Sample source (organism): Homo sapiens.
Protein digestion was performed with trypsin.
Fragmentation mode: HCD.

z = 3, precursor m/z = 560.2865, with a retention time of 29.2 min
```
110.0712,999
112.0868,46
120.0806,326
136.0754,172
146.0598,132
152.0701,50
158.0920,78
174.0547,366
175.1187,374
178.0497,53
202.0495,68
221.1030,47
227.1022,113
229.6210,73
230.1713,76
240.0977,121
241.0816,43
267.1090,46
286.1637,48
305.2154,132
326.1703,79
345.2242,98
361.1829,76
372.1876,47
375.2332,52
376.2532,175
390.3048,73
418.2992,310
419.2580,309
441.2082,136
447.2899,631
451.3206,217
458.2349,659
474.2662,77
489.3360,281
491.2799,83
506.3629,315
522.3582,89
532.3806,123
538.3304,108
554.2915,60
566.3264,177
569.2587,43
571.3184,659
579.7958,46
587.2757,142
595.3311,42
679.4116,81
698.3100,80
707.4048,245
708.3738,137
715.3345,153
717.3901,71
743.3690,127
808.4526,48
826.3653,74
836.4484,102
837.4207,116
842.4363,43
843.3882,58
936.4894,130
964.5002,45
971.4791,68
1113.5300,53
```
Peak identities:
- 112.0868: imm. R-NH3
- 158.0920: y1-NH3
- 175.1187: y1
- 229.6210: y4++
- 305.2154: cleaved tag
- 361.1829: y3
- 390.3048: a1
- 418.2992: b1
- 441.2082: y4-NH3
- 458.2349: y4
- 489.3360: b2
- 569.2587: y5-H2O
- 587.2757: y5
- 679.4116: a3
- 698.3100: y6-NH3
- 707.4048: b3
- 715.3345: y6
- 808.4526: a4
- 826.3653: y7-NH3
- 836.4484: b4
- 843.3882: y7
- 964.5002: b5
Call: (tmtpro)-LAW(diox)EQQEPGER
How sure: 0.90
PTMs: a TMTpro tag on the N-terminus and dioxidation on W3; Chemical formula: C66[13C]7H112N18[15N]2O25; Backbone bonds with an ion: 9 of 10; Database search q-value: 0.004; Organism: Homo sapiens; Measured neutral mass: 1677.838 Da